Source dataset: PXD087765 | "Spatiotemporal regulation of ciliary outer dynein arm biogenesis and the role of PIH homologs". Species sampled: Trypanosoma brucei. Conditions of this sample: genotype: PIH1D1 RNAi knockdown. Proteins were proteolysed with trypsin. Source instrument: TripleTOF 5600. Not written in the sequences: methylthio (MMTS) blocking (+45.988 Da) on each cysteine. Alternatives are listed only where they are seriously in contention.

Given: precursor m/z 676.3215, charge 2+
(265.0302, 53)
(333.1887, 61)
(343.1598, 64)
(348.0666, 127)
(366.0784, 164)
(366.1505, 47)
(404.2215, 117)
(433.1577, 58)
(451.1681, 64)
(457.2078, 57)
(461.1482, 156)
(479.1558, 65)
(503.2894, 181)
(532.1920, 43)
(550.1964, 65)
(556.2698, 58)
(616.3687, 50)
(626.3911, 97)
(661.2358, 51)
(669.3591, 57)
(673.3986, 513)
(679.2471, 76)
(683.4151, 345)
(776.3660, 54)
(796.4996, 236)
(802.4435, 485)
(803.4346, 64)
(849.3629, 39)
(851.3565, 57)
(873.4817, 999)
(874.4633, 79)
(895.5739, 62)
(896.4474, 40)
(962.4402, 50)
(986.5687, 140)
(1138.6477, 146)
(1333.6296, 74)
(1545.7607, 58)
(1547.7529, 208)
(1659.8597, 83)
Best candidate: CDTIAEGIVAASR (0.99)
Error: +0.9 ppm; Share of listed intensity explained: 65%; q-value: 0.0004; Protein match: Succinate--CoA ligase [ADP-forming] subunit beta, mitochondrial (Tb10.6k15.3250, Q38AM2); Protein's organism: Trypanosoma brucei; Observed mass: 1350.628 Da
Ion assignments: {"b2": 265.03, "y3": 333.19, "b3-H2O": 348.07, "b3": 366.08, "y4": 404.22, "a4": 451.17, "b4-H2O": 461.15, "b4": 479.16, "y5": 503.29, "b5-H2O": 532.19, "b5": 550.20, "y6": 616.37, "b6-H2O": 661.24, "y7": 673.40, "b6": 679.25, "y8": 802.44, "y8 isotope": 803.43, "b8": 849.36, "y9": 873.48, "y10": 986.57}